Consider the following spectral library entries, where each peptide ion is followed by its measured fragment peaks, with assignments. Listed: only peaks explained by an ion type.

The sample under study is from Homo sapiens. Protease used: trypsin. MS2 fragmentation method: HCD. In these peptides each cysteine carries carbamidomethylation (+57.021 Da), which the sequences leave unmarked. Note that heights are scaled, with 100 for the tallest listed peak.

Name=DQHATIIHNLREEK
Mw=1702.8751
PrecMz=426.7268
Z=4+
110.072   71 immonium H
129.102   12 y1-H2O
130.086   5 y1-NH3
147.112   3 y1
209.103   4 int(HA)
227.066   4 b2-NH3
244.093   5 b2
251.150   5 int(IH)
258.145   3 y2-H2O
276.156   7 y2
309.164   4 y7+++
346.861   4 y8+++
381.151   5 b3
422.467   7 prec-NH3++++
454.241   4 y7-H2O++
454.733   4 y7-NH3++
463.247   100 y7++
487.604   35 y12+++
519.789   31 y8++
519.933   4 b13+++
535.224   17 b5-H2O
553.238   21 b5
576.329   18 y9++
626.854   6 y10++
648.307   21 b6-H2O
662.372   5 y11++
666.316   4 b6
674.383   4 y5
788.426   24 y6
925.482   4 y7
END
Reliability: confident

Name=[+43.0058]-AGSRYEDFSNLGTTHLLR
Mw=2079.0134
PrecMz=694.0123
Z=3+
159.077   10 int(GT)
175.119   25 y1
202.082   8 int(SN)
254.150   25 int(LGT-H2O)
269.676   14 y4++
272.161   9 int(LGT)
288.203   13 y2
320.201   7 y5++
401.288   17 y3
538.347   22 y4
639.393   25 y5
707.308   11 b6
740.440   18 y6
779.458   8 y7-H2O
797.462   100 y7
805.314   12 b7-NH3
822.336   69 b7
910.547   19 y8
969.404   22 b8
1024.595   11 y9
1038.427   18 b9-H2O
1056.436   19 b9
1153.459   11 b10-NH3
1170.480   34 b10
END
Reliability: confident